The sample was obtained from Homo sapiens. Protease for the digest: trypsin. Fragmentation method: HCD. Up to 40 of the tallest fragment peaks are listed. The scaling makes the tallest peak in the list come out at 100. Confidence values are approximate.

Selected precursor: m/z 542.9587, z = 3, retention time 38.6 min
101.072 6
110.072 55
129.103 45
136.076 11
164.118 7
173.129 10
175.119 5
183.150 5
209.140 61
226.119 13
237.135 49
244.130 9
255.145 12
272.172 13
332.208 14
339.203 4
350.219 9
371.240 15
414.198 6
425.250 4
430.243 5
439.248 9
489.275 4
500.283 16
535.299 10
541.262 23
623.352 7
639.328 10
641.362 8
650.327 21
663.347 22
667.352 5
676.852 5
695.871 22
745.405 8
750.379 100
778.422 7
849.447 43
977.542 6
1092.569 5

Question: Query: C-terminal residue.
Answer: Arginine (R).

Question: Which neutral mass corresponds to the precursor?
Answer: The value is 1625.854 Da, the product of (m/z − 1.00728) and 3.

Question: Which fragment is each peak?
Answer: 175.12 y1, 272.17 y2, 371.24 y3, 500.28 y4, 663.35 y5, 750.38 y6, 849.45 y7, 977.54 y8, 489.28 y8²⁺, 1092.57 y9, 639.33 y11²⁺, 695.87 y12²⁺, 745.41 y13²⁺, 237.14 b2, 350.22 b3, 535.30 b5, 650.33 b6, 778.42 b7, 439.25 b8²⁺, 255.15 y2-NH3, 332.21 b3-H2O, 430.24 b8-H2O²⁺, 209.14 a2, 244.13 internal DK, 414.20 internal LGQD, 101.07 immonium Q, 110.07 immonium H, 136.08 immonium Y

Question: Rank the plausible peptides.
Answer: HVLGQDKVSYEVPR, probability 99%

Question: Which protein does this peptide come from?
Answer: Protein-arginine deiminase type-3 (PADI3, Q9ULW8), residues 228 to 241.

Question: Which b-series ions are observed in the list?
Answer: b2, b3, b5, b6, b7 and b8.